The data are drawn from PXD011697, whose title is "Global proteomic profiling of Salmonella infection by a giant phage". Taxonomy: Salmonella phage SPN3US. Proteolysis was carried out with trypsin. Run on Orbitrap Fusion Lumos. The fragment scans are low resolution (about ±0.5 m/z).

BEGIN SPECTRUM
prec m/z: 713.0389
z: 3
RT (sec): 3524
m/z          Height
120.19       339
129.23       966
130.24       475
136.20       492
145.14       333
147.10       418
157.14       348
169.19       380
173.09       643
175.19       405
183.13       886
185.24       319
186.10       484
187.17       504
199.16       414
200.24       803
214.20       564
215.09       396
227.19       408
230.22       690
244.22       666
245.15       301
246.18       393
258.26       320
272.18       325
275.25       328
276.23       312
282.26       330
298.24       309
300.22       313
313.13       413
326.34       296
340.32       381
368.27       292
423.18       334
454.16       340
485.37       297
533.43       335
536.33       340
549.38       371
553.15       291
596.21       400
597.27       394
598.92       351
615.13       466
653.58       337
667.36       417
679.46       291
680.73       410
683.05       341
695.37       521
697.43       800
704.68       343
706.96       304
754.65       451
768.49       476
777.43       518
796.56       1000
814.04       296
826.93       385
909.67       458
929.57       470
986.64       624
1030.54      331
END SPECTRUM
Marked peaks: [(147.10, "y1"), (275.25, "y2"), (536.33, "y4"), (326.34, "y5^2"), (929.57, "y7"), (986.64, "y8"), (615.13, "y10^2"), (258.26, "b2"), (697.43, "b7"), (796.56, "b8"), (909.67, "b9"), (230.22, "a2"), (679.46, "b7-H2O or y18^3"), (120.19, "immonium F"), (136.20, "immonium Y")]
Candidate: TRPAIGTVLNQGDYDNFKK
Assignment confidence: 99%
Molecular formula: C94H149N27O30; Calculated monoisotopic mass: 2136.0964 Da; Backbone bonds with an ion: 10 of 18; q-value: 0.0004; Measured neutral mass: 2136.095 Da